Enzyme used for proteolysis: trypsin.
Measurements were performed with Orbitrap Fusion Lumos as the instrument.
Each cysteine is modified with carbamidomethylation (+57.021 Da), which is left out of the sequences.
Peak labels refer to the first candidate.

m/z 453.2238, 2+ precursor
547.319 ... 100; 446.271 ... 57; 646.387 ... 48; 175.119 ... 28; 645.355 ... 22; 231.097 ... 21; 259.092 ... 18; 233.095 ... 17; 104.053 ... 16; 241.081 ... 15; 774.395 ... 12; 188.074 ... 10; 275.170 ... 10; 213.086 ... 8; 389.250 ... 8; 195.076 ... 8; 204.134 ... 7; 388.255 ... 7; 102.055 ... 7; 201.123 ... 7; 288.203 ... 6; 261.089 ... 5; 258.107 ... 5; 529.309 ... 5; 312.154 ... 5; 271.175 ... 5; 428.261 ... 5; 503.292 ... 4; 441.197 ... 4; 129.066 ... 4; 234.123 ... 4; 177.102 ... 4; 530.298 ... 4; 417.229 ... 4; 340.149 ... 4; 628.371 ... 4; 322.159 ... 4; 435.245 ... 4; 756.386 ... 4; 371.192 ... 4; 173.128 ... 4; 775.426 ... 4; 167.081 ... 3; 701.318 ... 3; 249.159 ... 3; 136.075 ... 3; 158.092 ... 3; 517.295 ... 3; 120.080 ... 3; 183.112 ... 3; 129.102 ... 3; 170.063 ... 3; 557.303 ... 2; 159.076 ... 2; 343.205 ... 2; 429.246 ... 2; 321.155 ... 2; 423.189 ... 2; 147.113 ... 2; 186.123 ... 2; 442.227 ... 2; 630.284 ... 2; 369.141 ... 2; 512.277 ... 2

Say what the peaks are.
147.113 [y1]; 204.134 [y2]; 275.170 [y3]; 388.255 [y4]; 517.295 [y5]; 645.355 [y7]; 774.395 [y8]; 261.089 [b2]; 129.102 [y1-H2O]; 186.123 [y2-H2O]; 756.386 [y8-H2O]; 233.095 [a2]; 102.055 [imm. E]; 104.053 [imm. M]

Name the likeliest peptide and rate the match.
MEGAELAGK
Est. probability: 99%
Could also be: n/a
Probably mixed in: EEVTGTLR, 2+, precursor 452.74. Ions: 175.119 [y1]; 259.092 [b2]; 288.203 [y2]; 389.250 [y3]; 446.271 [y4]; 547.319 [y5]; 646.387 [y6]; 775.426 [y7]